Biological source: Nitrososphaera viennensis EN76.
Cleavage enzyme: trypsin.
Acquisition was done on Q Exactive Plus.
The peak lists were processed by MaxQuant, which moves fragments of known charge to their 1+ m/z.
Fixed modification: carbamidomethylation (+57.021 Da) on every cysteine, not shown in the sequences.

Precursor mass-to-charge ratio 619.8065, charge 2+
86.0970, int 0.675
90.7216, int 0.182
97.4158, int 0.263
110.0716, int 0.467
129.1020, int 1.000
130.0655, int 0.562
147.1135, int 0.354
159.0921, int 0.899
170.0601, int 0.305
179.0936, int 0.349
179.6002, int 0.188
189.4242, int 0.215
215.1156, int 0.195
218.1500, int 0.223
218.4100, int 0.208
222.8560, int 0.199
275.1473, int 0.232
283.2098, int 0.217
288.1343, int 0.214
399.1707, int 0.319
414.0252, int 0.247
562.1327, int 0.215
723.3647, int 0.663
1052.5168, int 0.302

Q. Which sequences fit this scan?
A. WTEVGGLYDAK
ID confidence: secure, 99%

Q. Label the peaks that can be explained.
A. 129.1020 [y(1)-H2O] | 159.0921 [immonium W] | 86.0970 [immonium L/I] | 723.3647 [y(7)] | 147.1135 [y(1)] | 399.1707 [b(3)-H2O] | 1052.5168 [y(10)] | 218.1500 [y(2)] | 288.1343 [b(2)]

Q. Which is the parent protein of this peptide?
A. AAA family ATPase, CDC48 subfamily (cdc48-1, A0A060HGR4), residues 459 to 469.

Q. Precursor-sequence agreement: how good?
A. Using the theoretical m/z of 619.8062, one obtains an error of +0.4 ppm.

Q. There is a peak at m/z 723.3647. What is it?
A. The signal at m/z 723.3647 corresponds to y(7), namely the last 7 residues (GGLYDAK), charge 1+.